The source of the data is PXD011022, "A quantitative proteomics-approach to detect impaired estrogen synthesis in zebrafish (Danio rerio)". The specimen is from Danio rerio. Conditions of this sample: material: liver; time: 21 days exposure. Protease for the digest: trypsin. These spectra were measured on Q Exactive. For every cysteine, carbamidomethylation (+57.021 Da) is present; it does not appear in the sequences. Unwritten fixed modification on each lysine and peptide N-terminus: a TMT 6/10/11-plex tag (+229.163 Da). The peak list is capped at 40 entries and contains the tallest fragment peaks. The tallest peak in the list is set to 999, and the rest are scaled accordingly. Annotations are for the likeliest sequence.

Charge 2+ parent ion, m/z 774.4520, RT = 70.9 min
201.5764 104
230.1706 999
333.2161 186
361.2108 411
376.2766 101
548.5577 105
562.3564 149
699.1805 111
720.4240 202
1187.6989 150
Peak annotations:
* 376.2766 = y1 +K
* 562.3564 = y2 +W
* 720.4240 = y4 +GT
* 1187.6989 = y9
* 361.2108 = b1 +M
* 333.2161 = a1
* 230.1706 = cleaved tag
Possible identities: {"MPTVGLGTWK": "high, 90%"}
Calculated monoisotopic mass: 1546.8947 Da; Error: -3.4 ppm; Explained intensity: 87%; Bond coverage: 4 of 9; Taxon: Danio rerio; Observed mass: 1546.889 Da